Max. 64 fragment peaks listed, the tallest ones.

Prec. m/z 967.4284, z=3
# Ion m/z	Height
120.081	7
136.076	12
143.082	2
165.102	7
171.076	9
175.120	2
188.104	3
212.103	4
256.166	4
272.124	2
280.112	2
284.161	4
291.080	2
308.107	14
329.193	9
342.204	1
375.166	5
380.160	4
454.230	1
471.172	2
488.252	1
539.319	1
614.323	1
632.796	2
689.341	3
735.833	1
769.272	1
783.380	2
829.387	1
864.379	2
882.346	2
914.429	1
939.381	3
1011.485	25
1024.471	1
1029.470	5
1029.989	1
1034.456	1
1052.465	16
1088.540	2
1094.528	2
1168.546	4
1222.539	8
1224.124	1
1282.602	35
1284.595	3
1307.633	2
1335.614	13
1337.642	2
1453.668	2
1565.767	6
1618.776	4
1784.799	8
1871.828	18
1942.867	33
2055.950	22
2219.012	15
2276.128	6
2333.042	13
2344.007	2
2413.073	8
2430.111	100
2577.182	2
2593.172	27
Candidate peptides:
  FC[+57.0215]YPNYLASGAWQSSC[+57.0215]YRPIC[+57.0215]GSR, probability 99%
Theoretical neutral mass: 2899.2629 Da
Mass error: +0.2 ppm
Matched intensity: 59%
Bond coverage: 12 of 23
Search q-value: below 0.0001
Source protein: Keratin-associated protein 13-4 (KRTAP13-4, Q3LI77)
Measured neutral mass: 2899.263 Da
Fragment matches:
2430.111: y21
1942.867: y17
2593.172: y22
2055.950: y18
1871.828: y16
2219.012: y19
308.107: b2
2333.042: y20
136.076: immonium Y
2413.073: y21-NH3
1784.799: y15
120.081: immonium F
375.166: int YPN
212.103: int PN
1168.546: y9
689.341: y6
280.112: a2
471.172: b3
175.120: y1
488.252: int PNYL
735.833: y12²⁺

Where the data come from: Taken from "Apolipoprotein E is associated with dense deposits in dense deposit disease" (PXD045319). The sample was taken from Homo sapiens. The sample: material: laser-microdissected glomeruli (FFPE kidney biopsy). The peptides come from proteins digested with trypsin.